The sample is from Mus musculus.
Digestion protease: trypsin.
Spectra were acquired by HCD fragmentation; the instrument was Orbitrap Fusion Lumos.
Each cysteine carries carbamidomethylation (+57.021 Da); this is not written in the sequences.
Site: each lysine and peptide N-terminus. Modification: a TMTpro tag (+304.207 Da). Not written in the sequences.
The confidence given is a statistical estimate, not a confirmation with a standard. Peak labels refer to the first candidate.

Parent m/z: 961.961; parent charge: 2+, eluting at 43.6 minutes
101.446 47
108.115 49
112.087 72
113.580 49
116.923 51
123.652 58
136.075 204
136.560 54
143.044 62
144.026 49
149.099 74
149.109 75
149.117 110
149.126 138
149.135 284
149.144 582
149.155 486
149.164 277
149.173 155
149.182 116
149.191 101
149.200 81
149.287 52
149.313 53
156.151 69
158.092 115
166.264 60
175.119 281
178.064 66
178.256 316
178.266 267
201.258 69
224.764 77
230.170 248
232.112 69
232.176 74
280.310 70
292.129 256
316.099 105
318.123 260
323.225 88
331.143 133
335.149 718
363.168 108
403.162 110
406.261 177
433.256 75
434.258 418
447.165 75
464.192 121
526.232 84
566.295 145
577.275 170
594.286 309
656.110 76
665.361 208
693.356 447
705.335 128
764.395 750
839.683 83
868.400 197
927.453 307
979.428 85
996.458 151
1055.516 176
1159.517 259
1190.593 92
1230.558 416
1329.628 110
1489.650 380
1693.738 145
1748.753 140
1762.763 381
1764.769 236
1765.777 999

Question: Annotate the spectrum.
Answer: b4 at 764.40, y2 at 335.15, b3 at 693.36, b1 at 434.26, y9 at 1230.56, y11 at 1489.65, b2 at 594.29, b5 at 927.45, y1 at 175.12, y2-NH3 at 318.12, y8 at 1159.52, internal YQ at 292.13, a3 at 665.36, immonium Y at 136.08, y6 at 868.40, a1 at 406.26, b6 at 1055.52, y4 at 577.28, y7 at 996.46, a2 at 566.30, internal CVA at 331.14, y5 at 705.34, y3 at 464.19, y1-NH3 at 158.09, y10 at 1329.63, internal LEC at 403.16, internal AYQ at 363.17, y7-NH3 at 979.43, internal AYQY at 526.23, y3-NH3 at 447.17, immonium R-NH3 at 112.09

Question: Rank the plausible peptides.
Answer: ECVAYQYQLECR
Probability correct: 0.99

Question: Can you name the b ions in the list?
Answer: b1, b2, b3, b4, b5 and b6.